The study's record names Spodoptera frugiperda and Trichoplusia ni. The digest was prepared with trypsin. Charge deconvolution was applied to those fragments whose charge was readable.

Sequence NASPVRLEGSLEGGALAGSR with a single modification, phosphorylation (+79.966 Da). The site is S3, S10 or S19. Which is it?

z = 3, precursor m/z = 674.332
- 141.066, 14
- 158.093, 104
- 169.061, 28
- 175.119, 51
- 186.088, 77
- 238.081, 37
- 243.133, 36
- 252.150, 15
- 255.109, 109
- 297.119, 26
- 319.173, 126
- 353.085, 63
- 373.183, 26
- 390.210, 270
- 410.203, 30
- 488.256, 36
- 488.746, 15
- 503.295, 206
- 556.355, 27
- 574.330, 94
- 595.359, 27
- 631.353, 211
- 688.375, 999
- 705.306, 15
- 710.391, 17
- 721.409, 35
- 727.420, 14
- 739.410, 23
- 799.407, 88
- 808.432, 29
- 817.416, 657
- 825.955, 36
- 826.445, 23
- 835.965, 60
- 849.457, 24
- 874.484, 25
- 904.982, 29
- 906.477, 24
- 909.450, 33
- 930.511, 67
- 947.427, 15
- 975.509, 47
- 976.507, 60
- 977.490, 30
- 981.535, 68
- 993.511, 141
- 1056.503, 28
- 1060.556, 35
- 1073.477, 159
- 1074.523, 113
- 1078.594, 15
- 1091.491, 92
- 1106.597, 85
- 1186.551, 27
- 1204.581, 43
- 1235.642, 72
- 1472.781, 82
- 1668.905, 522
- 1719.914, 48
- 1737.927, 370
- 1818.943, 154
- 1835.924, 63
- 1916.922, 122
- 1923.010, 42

NAS(+79.97)PVRLEGSLEGGALAGSR, with S3 as the site. ion(s): b3 at 353.085, y15 at 1472.781 and y17 at 1668.905 | fits: S3 | does not fit: S10. y4 at 390.210, y8 at 688.375 and y17 at 1668.905 can be explained by S3 but not by S19.

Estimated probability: 0.98
Fragment assignments:
a2 158.09
b2-NH3 169.06
y1 175.12
b2 186.09
int. LE 243.13
y5++ 252.15
b3-H3PO4 255.11
y3 319.17
b3 353.09
y4-NH3 373.18
y4 390.21
y5 503.30
y6 574.33
int. PVRLE 595.36
y7 631.35
y8 688.38
b6 705.31
y9-H2O 799.41
y9 817.42
y17-H2O++ 825.96
y17-NH3++ 826.45
b8-H3PO4 849.46
y19-H3PO4++ 904.98
b9-H3PO4 906.48
y18-H2O++ 909.45
y10 930.51
b8 947.43
b10-H3PO4 993.51
b10-H2O 1073.48
b10 1091.49
b11-H3PO4 1106.60
b11-H2O 1186.55
b11 1204.58
b12-H3PO4 1235.64
y15 1472.78
y17 1668.91
y18-H3PO4 1737.93
y18 1835.92